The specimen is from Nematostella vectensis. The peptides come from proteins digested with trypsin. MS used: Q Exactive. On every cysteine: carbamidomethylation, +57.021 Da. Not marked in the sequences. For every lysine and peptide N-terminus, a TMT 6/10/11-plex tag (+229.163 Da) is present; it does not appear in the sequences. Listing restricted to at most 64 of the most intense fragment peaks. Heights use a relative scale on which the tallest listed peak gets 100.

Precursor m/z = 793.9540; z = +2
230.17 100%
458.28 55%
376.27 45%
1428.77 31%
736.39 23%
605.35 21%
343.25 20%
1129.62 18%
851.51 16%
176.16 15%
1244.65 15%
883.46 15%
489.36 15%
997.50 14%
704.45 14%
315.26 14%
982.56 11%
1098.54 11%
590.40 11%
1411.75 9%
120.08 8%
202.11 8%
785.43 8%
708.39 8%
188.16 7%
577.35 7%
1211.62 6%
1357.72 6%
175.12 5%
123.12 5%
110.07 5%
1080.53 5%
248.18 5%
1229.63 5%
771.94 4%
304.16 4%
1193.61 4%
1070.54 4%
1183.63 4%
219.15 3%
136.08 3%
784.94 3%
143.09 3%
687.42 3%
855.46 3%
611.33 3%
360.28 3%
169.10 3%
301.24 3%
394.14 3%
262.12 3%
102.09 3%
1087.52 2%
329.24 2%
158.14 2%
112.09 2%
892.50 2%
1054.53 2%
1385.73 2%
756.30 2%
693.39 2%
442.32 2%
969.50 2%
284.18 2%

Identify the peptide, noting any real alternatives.
IDFMFNTLK
Confidence in the match: 0.99

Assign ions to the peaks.
120.08  immonium F
230.17  tag ion
262.12  internal FN
315.26  a1
343.25  b1
376.27  y1
394.14  internal DFM
458.28  b2
489.36  y2
577.35  a3
590.40  y3
605.35  b3
687.42  y4-17
704.45  y4
708.39  a4
736.39  b4
784.94  p-18^2+
785.43  p-17^2+
851.51  y5
855.46  a5
883.46  b5
969.50  a6
982.56  y6
997.50  b6
1070.54  a7
1080.53  b7-18
1098.54  b7
1129.62  y7
1183.63  a8
1193.61  b8-18
1211.62  b8
1244.65  y8

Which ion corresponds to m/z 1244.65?
m/z: 1244.65 | Ion: y8 | Description: the last 8 residues (DFMFNTLK), charge 1+

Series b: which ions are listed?
b1, b2, b3, b4, b5, b6, b7 and b8.